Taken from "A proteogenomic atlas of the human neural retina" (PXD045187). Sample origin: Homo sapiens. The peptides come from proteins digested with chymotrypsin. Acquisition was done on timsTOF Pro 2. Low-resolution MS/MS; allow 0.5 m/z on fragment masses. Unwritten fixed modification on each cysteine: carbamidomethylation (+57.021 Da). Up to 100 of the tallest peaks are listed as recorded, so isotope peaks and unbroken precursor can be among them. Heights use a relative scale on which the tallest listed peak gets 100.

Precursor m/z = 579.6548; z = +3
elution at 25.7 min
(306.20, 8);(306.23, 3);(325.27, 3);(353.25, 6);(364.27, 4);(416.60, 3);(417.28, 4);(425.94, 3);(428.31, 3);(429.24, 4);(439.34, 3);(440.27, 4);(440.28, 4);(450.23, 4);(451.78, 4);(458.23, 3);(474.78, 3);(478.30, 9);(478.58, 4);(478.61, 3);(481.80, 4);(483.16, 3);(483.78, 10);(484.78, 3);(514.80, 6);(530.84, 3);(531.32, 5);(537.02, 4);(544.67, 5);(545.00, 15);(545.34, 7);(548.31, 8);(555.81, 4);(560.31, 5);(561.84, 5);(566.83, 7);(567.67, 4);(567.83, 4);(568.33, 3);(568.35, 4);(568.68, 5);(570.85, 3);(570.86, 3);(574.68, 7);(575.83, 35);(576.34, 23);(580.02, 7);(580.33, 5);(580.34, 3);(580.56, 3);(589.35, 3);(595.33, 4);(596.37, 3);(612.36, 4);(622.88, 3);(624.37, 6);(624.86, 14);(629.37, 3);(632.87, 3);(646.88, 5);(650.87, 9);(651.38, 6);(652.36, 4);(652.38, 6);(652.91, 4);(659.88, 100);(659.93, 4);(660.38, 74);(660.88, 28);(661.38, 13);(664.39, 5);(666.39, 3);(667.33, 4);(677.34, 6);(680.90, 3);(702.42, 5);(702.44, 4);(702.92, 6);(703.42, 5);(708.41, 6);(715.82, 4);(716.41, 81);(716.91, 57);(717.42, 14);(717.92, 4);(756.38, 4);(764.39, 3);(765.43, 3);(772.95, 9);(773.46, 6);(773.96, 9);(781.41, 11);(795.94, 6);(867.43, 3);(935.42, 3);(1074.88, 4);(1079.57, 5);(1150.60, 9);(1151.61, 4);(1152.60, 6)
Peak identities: 306.20 (y3), 478.30 (b14^3+), 483.78 (b9^2+), 545.00 (b16^3+), 575.83 (b11^2+), 650.87 (b13-H2O^2+), 659.88 (b13^2+), 664.39 (b6), 716.41 (b14^2+), 772.95 (b15^2+), 1079.57 (b10), 1150.60 (b11), 1151.61 (b11 13C)
Candidate: KAVDHINSTIAPALISS
ID confidence: 0.99
Mods: none
Precursor mass error: -2.5 ppm
Share of listed intensity explained: 34%
Bonds covered: 8 of 16
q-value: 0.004
Protein: Gamma-enolase (ENO2, P09104)
Protein positions: 64-80
Precursor neutral mass: 1735.943 Da
Specificity: one end was not made by the enzyme
Residues whose order the peaks leave open: K1-I6, N7-T9, P12-A13